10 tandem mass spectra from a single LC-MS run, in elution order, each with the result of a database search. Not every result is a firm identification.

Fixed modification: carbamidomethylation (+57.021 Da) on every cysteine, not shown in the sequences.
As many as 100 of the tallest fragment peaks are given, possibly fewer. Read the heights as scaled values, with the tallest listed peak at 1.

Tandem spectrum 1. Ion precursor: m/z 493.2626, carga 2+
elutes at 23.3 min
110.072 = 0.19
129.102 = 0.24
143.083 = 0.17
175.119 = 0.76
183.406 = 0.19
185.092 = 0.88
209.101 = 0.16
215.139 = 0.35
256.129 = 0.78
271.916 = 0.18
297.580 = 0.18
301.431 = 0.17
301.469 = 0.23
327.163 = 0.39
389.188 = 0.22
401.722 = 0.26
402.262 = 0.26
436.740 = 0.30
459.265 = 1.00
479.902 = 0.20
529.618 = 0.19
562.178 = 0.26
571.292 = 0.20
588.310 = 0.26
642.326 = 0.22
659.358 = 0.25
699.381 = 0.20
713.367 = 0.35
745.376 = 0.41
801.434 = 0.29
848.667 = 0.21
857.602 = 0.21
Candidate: [+42.0106]-AAAAAGEARR (confidence 99%)
Formula: C39H68N16O14 | Mass error: +0.6 ppm
Fragment matches: 143.083 (internal AA); 175.119 (y1); 185.092 (b2); 256.129 (b3); 327.163 (b4); 402.262 (y3); 436.740 (y9 2+); 571.292 (y5-NH3); 642.326 (y6-NH3); 659.358 (y6); 713.367 (y7-NH3); 801.434 (y8)

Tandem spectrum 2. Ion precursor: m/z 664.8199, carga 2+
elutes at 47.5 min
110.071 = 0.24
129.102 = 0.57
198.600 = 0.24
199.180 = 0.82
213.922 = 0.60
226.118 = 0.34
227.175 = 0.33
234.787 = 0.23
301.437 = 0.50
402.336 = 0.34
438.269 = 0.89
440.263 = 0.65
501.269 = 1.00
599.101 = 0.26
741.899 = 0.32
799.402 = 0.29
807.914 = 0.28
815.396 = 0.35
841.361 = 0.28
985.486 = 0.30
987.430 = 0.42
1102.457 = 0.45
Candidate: LLDENENPQEK (confidence 90%)
Formula: C55H89N15O23 | Mass error: -0.2 ppm
Fragment matches: 129.102 (y1-H2O); 199.180 (a2); 227.175 (b2); 501.269 (y4); 841.361 (y7-NH3); 987.430 (y8); 1102.457 (y9)

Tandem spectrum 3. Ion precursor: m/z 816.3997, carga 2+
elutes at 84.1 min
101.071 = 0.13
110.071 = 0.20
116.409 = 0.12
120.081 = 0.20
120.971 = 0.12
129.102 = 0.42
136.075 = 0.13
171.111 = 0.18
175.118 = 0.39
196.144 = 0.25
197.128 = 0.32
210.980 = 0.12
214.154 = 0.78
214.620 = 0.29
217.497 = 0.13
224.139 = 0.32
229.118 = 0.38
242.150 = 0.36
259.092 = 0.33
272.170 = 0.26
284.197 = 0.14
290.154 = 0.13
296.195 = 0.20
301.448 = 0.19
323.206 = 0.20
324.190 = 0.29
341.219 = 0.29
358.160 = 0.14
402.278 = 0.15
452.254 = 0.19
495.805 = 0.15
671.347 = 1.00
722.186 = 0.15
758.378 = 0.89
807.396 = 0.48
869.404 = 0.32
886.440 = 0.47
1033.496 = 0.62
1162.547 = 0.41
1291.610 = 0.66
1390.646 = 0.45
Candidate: QLVEEFQSPGGVGER (confidence 90%)
Formula: C70H110N20O25 | Mass error: -6.3 ppm
Fragment matches: 101.071 (a1); 120.081 (F immonium); 175.118 (y1); 214.154 (a2); 224.139 (b2-H2O); 229.118 (internal VE); 242.150 (b2); 259.092 (internal EE); 323.206 (b3-H2O); 324.190 (b3-NH3); 341.219 (b3); 358.160 (internal VEE); 452.254 (b4-H2O); 671.347 (y7); 758.378 (y8); 807.396 (p-H2O 2+); 869.404 (y9-NH3); 886.440 (y9); 1033.496 (y10); 1162.547 (y11); 1390.646 (y13)

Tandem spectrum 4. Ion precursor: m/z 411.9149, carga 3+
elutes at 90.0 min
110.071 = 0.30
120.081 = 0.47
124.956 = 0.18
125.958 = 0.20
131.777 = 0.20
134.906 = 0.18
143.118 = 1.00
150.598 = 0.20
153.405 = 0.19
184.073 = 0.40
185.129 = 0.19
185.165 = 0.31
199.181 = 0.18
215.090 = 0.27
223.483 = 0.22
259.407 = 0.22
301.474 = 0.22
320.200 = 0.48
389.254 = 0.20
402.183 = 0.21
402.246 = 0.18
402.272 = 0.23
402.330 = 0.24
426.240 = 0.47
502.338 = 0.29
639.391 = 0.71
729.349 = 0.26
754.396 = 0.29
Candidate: GLLVPDHLITR (confidence 90%)
Formula: C56H96N16O15 | Mass error: -1.0 ppm
Fragment matches: 110.071 (H immonium); 143.118 (a2); 320.200 (y5 2+); 389.254 (y3); 426.240 (y7 2+); 502.338 (y4); 639.391 (y5)

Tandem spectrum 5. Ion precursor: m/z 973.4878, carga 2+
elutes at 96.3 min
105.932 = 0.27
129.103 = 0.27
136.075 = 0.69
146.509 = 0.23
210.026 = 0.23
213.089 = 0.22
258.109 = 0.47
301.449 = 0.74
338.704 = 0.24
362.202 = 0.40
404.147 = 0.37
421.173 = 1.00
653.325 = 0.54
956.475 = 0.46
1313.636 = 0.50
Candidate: QEYVLTQQGFVYQGSAK (confidence 90%)
Formula: C88H132N22O28 | Mass error: +1.5 ppm | Source protein: Protein-glutamine gamma-glutamyltransferase 2 (TGM2, A0A0B8RZZ6)
Fragment matches: 129.103 (y1-H2O); 136.075 (Y immonium); 258.109 (b2); 362.202 (y4); 404.147 (b3-NH3); 421.173 (b3); 653.325 (y6); 956.475 (y9); 1313.636 (y12)

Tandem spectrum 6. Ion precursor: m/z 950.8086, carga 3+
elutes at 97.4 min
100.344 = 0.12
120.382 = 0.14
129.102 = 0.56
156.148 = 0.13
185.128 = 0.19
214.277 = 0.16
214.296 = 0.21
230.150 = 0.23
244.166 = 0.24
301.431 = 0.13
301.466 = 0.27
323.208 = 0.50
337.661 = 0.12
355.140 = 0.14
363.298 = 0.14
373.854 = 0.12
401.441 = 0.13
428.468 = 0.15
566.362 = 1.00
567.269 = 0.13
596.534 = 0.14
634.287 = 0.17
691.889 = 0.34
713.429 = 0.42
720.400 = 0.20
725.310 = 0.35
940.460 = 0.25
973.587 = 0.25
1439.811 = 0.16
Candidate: TKPPCPICPACEGPGPSAFIFPPKPK (confidence 90%)
Formula: C130H200N32O34S3 | Mass error: -1.0 ppm
Fragment matches: 129.102 (y1-H2O); 230.150 (b2); 244.166 (y2); 323.208 (internal KPP); 355.140 (internal PPC); 566.362 (y5); 567.269 (b5-NH3); 691.889 (y13 2+); 713.429 (y6); 720.400 (y14 2+); 725.310 (internal PPCPIC); 940.460 (y18-NH3 2+); 973.587 (y8); 1439.811 (y14)

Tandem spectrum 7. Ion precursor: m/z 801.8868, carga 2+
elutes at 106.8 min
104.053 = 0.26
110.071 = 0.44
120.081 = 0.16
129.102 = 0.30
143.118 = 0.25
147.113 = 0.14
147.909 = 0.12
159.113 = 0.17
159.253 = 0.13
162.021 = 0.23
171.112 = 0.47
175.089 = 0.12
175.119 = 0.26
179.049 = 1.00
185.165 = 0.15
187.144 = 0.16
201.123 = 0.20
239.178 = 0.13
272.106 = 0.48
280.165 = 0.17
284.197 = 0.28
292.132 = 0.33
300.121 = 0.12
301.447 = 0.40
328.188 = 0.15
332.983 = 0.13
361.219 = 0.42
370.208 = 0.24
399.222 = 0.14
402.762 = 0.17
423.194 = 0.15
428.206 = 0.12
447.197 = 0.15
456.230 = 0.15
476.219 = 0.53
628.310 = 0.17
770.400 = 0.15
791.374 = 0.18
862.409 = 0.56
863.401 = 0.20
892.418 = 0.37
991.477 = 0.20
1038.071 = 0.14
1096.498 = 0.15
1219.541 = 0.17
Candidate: AVTEGIQAVEEPSIC (confidence 90%)
Formula: C67H111N17O26S | Mass error: -1.0 ppm
Fragment matches: 143.118 (a2); 171.112 (b2); 179.049 (y1); 292.132 (y2); 370.208 (internal GIQA); 476.219 (y4); 770.400 (b8)

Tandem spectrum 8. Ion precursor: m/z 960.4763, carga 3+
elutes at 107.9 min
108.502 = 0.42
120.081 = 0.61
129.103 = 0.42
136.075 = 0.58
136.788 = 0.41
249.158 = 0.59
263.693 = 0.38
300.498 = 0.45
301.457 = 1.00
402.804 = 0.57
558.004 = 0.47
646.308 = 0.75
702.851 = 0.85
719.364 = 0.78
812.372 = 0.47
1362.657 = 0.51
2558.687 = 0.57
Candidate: VNRHPDPTTLCLIAAEAGLSEEETQK (confidence 60%); else anything else (confidence 40%)
Fragment matches: 129.103 (y1-H2O); 646.308 (b11 2+); 702.851 (b12 2+); 719.364 (b6); 1362.657 (y13)

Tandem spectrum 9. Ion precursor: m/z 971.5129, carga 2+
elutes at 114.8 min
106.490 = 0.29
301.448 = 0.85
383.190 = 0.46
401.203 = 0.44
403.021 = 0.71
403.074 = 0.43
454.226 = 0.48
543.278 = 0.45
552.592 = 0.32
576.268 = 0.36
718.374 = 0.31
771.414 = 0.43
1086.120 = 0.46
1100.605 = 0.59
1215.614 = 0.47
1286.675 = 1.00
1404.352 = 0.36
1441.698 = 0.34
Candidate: ASLEAAIADAEQRGELAVK (confidence 90%)
Formula: C82H140N24O30 | Mass error: -2.8 ppm
Fragment matches: 383.190 (b4-H2O); 401.203 (b4); 454.226 (b5-H2O); 543.278 (b6); 771.414 (y15 2+); 1100.605 (y10); 1215.614 (y11); 1286.675 (y12)

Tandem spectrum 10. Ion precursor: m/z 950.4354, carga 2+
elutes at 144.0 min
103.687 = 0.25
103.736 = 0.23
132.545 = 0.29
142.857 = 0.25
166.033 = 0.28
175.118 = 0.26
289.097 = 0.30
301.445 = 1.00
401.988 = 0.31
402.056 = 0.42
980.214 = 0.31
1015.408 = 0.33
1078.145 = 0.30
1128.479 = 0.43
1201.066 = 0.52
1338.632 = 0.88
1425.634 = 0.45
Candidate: QCSVSPLLEACAFMMR (confidence 90%)
Formula: C79H130N22O24S4 | Mass error: +2.7 ppm
Fragment matches: 175.118 (y1); 289.097 (b2); 1015.408 (y8); 1128.479 (y9); 1338.632 (y11)

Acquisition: Species of origin: Sus scrofa domesticus. For digestion, trypsin was used. Fragment spectra were generated by HCD and measured on Q Exactive HF.